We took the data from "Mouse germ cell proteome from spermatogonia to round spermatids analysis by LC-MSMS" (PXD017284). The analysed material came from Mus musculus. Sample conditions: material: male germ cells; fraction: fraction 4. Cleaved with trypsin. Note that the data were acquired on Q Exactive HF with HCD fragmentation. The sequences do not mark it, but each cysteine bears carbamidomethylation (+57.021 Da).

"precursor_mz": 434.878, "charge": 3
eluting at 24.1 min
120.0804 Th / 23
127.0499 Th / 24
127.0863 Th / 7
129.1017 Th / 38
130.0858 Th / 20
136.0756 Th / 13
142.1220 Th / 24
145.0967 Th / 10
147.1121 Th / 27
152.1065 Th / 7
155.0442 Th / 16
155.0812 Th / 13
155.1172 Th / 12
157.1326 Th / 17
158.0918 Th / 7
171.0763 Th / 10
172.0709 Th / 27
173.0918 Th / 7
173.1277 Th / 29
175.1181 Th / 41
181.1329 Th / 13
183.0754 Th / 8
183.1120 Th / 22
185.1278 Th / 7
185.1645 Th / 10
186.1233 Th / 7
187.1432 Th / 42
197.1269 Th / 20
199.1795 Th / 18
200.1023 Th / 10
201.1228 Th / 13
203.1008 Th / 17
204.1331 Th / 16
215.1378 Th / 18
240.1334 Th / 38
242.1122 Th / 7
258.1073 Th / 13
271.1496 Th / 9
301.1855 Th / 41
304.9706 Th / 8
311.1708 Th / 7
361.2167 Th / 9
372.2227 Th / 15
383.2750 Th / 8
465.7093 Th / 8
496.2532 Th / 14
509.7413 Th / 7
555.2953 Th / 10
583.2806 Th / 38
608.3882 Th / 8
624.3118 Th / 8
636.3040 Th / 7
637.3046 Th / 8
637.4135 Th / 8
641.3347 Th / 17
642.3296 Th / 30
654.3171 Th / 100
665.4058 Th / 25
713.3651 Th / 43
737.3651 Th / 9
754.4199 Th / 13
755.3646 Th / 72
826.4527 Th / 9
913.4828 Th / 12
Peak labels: 147.11: y1 +K; 204.13: y2 +G; 301.19: y3 +P; 372.22: y4 +A; 509.74: y9²⁺; 172.07: b2 +GN; 129.10: y1-H2O; 130.09: y1-NH3; 186.12: y2-H2O; 465.71: y8-NH3²⁺; 155.04: b2-NH3; 136.08: immonium Y
Peptide candidates:
1. GNIAQM(ox)YHAPGK (very high)
Monoisotopic mass: 1301.6187 Da; Cleavages seen: 6 of 11; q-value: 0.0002; Organism: Mus musculus; Stretches of unproven order: G1-N2, A4-H8